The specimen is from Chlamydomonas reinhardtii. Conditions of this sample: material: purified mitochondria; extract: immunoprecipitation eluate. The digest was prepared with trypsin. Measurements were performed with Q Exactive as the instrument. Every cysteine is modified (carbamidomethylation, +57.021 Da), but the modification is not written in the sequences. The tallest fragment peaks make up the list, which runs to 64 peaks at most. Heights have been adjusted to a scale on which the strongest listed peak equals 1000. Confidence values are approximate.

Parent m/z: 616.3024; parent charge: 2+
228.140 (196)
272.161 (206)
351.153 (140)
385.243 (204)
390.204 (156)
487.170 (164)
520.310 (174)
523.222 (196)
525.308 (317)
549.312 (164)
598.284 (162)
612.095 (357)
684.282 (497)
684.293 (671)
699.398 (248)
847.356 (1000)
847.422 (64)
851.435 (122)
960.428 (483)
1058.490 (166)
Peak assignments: 847.356 (y5); 684.293 (y4); 272.161 (b3); 385.243 (b4)
Call: TGLLYYWCR
Estimated confidence: good
Alternative assignments: -
Monoisotopic mass: 1230.5856 Da; Cleavages seen: 3 of 8; From protein: WW domain-containing protein (CHLRE_09g408700v5, A0A2K3DFH5); Position in protein: 119-127; Organism: Chlamydomonas reinhardtii